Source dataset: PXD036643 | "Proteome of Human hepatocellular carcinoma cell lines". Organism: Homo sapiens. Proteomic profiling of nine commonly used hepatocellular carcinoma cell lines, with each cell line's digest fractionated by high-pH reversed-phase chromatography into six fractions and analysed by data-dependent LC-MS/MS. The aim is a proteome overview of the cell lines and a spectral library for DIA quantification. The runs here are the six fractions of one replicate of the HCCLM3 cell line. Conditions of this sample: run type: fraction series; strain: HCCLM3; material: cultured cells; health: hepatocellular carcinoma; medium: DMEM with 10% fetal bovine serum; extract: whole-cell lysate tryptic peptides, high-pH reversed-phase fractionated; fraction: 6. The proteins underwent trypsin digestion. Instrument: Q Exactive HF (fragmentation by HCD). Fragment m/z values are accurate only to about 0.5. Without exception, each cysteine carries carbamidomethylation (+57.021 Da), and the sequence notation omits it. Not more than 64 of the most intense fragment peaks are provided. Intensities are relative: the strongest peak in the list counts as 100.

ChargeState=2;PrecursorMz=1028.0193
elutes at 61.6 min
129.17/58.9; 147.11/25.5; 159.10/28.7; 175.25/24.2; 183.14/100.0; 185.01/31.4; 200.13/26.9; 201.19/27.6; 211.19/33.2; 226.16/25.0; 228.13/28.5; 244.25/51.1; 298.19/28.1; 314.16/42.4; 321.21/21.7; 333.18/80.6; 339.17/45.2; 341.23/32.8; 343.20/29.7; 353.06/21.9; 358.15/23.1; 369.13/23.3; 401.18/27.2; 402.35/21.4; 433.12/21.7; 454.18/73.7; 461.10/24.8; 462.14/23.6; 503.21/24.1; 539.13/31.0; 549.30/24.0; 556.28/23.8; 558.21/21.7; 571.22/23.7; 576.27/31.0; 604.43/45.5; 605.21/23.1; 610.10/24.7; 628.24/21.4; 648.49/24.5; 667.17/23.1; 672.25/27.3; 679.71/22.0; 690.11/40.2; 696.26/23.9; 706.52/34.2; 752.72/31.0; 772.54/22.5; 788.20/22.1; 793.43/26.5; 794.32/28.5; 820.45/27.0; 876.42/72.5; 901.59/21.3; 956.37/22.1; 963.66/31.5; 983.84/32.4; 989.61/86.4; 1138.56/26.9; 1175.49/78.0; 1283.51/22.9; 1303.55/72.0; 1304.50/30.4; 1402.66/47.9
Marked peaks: 175.25 -> y1, 333.18 -> y3, 576.27 -> y5, 690.11 -> y6, 876.42 -> y7, 989.61 -> y8, 1175.49 -> y9, 1303.55 -> y10, 1402.66 -> y11, 200.13 -> b2, 558.21 -> y5-H2O, 672.25 -> y6-H2O, 183.14 -> b2-NH3, 159.10 -> immonium W, 1304.50 -> y10 M+1
Ranking:
1) AKPIQDVQWLWNQDASR - very high, 98%
Theoretical neutral mass: 2054.0334 Da | Intensity explained: 35% | Cleavages seen: 10 of 16 | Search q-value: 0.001 | Taxon: Homo sapiens | Peptide ends: one end was not made by the enzyme